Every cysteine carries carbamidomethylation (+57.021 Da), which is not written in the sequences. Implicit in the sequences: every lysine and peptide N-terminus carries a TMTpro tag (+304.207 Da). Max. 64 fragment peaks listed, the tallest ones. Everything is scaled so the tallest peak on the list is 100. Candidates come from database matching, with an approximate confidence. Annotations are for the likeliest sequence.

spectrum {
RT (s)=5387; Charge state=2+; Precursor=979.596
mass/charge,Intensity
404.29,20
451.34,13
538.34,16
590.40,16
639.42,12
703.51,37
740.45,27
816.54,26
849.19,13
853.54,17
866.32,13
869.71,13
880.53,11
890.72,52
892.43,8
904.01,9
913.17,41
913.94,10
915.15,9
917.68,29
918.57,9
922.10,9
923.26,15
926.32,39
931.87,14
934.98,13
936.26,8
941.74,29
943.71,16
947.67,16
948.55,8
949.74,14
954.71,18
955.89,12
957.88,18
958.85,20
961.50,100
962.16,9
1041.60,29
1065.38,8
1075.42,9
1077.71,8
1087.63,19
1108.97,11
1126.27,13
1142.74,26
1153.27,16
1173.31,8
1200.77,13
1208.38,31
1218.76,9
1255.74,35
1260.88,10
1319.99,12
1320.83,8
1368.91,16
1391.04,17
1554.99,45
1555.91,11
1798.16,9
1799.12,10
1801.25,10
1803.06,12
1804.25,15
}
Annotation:
* 451.34 = y1+
* 538.34 = y2+
* 639.42 = y3+
* 740.45 = y4+
* 853.54 = y5+
* 954.71 = y6+
* 1041.60 = y7+
* 1142.74 = y8+
* 1255.74 = y9+
* 1368.91 = y10+
* 1554.99 = y11+
* 404.29 = b1+
* 590.40 = b2+
* 703.51 = b3+
* 816.54 = b4+
* 917.68 = b5+
* 1218.76 = b8+
* 1087.63 = b7-H2O+
* 1200.77 = b8-H2O+
* 1077.71 = a7+
* 918.57 = b5+ M+1
* 955.89 = y6+ M+1
* 1555.91 = y11+ M+1
Peptide: VWILTSTLTTSK
Est. probability: 0.99
Elemental formula: C78[13C]14H154N16[15N]4O25; Matched intensity: 40%; Cleavages seen: 11 of 11; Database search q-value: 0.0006; Source protein: C-Jun-amino-terminal kinase-interacting protein 3 (MAPK8IP3, Q9UPT6); Protein positions: 773-784; Residues whose order the peaks leave open: none

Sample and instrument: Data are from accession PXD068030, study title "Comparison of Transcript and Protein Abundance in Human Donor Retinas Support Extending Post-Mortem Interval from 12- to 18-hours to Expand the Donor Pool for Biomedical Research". Taxonomy: Homo sapiens. Experimental condition: material: retina (macular punch inferior to fovea); mixed in multiplex: post-mortem interval 12 h and 18 h, 7 donors; fraction: high pH fraction 50% acetonitrile. The protease here was trypsin. MS/MS on Orbitrap Eclipse, fragmentation by CID. MS2 resolution: low (0.5 m/z tolerance).